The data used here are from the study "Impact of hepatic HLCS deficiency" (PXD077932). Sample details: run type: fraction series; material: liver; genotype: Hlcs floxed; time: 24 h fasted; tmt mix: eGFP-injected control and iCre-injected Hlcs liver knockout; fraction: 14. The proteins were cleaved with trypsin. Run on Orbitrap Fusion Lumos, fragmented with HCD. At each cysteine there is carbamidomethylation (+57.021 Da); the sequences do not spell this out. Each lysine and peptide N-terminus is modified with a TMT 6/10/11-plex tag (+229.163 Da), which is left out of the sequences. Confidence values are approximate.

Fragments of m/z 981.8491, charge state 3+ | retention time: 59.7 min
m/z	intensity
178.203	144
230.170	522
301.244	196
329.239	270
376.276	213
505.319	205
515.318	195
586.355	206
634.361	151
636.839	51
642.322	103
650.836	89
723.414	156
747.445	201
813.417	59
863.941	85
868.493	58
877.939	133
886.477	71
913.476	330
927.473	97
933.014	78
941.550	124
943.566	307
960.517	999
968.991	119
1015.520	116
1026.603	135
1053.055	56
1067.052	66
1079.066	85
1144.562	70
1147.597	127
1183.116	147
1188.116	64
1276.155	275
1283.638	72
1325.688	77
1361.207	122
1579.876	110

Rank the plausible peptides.
VWAHYEERPVEEVM[+15.9949]PVLEEK
Posterior probability: 0.99

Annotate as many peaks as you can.
precursor-CH4SO+++ = 960.517, intact tag = 230.170, y6 = 943.566, b1 = 329.239, y1 = 376.276, b3 = 586.355, y2 = 505.319, y4 = 747.445, a1 = 301.244, b2 = 515.318, b4 = 723.414, y3 = 634.361, y7-CH4SO = 1026.603, b12++ = 877.939, b6 = 1015.520, y12-CH4SO = 1579.876, b8-NH3++ = 642.322, b13++ = 927.473, b8++ = 650.836, b8-NH3 = 1283.638, b5 = 886.477, b7 = 1144.562, b11++ = 813.417

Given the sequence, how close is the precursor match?
Error in ppm: 0.0 (calculated m/z 981.8491).

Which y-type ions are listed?
y1, y2, y3, y4 and y6.